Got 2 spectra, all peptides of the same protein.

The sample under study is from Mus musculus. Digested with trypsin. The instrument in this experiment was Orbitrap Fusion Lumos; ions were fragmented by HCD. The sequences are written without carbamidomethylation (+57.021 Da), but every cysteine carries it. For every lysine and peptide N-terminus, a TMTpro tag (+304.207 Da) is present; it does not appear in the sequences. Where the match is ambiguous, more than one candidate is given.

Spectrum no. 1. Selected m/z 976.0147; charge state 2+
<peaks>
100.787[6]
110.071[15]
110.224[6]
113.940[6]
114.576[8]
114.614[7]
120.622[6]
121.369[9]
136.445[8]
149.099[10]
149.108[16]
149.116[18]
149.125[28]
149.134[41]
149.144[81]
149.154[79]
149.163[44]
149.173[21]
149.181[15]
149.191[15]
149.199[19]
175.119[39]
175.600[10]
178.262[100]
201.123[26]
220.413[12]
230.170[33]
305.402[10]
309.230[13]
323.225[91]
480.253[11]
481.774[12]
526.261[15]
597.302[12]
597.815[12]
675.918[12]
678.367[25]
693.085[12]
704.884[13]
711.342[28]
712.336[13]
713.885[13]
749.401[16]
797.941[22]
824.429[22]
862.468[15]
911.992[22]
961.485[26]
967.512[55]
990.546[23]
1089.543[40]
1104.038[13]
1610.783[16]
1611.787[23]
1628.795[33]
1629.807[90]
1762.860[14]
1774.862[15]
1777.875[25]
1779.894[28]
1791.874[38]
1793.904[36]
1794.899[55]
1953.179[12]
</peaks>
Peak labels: immonium H = 110.07 | y1 = 175.12 | y4 = 526.26 | y5 = 597.30 | y6 = 711.34 | b4 = 749.40 | y7 = 824.43 | y8 = 961.49 | precursor-NH3²⁺ = 967.51 | b7 = 990.55 | y10 = 1089.54
Assignment: EVESIGAHLNAYSTR
Match confidence: 0.99

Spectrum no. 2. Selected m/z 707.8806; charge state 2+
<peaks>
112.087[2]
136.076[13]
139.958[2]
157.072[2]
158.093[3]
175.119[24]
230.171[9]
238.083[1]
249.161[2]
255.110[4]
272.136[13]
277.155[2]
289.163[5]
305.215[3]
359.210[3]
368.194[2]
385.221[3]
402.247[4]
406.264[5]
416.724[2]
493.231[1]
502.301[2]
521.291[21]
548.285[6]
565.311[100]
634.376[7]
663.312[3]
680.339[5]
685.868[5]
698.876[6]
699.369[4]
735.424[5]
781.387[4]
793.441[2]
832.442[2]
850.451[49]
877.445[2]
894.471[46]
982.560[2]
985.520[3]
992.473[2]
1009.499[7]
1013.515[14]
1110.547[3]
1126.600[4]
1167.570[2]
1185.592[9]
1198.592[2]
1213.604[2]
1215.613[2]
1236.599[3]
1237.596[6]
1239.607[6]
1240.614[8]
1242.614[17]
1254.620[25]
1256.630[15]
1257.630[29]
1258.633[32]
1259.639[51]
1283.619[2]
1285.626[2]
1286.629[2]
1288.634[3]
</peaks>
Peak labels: immonium R-NH3 = 112.09 | immonium Y = 136.08 | y1-NH3 = 158.09 | y1 = 175.12 | int YL-CO = 249.16 | y2-NH3 = 272.14 | int YL = 277.16 | y2 = 289.16 | tag ion = 305.22 | y3-NH3 = 385.22 | y3 = 402.25 | b1 = 406.26 | int LTDY = 493.23 | b2 = 521.29 | y4-NH3 = 548.29 | y4 = 565.31 | b3 = 634.38 | y5-NH3 = 663.31 | y5 = 680.34 | precursor-H2O²⁺ = 698.88 | precursor-NH3²⁺ = 699.37 | b4 = 735.42 | y6 = 781.39 | b5-H2O = 832.44 | b5 = 850.45 | y7-NH3 = 877.45 | y7 = 894.47 | a6 = 985.52 | y8-NH3 = 992.47 | y8 = 1009.50 | b6 = 1013.52 | b7 = 1126.60
Assignment: TDLTDYLNR
Match confidence: 0.99

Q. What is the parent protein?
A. Cytochrome b-c1 complex subunit 1, mitochondrial (Uqcrc1, Q9CZ13).

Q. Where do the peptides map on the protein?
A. EVESIGAHLNAYSTR (112-126), TDLTDYLNR (214-222).

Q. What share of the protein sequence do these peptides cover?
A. Sequence coverage is 5% (24 of 480 residues).